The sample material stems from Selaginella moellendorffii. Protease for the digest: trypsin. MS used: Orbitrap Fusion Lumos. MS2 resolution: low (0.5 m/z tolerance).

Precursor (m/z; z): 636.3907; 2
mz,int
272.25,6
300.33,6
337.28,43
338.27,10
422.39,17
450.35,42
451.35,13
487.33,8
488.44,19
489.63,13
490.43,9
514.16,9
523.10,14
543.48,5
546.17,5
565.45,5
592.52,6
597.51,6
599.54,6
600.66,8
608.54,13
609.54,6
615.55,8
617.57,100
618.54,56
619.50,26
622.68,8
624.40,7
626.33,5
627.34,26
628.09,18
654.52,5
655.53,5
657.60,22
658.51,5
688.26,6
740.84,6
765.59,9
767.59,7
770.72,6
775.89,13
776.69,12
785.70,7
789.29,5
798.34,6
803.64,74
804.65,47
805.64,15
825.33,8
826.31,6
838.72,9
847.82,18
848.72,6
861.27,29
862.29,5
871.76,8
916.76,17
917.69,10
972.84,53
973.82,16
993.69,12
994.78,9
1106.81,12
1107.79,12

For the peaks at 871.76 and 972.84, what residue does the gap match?
Between the peaks lies a gap of 101.08, matching threonine (T), for which the residue mass is 101.05.

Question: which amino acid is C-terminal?
K (lysine).

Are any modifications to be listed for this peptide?
No modifications to list.

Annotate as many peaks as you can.
y10 (972.84); precursor-H2O 2+ (627.34); y7 (657.60); y10 13C (973.82); y9 (871.76); y5 (487.33); b7-H2O (767.59); b5-H2O (597.51); a2 (272.25); b2 (300.33); y7 13C (658.51); y11 2+ (543.48); b6-H2O (654.52)

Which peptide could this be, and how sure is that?
WITTLGLGAIVK, probability 0.99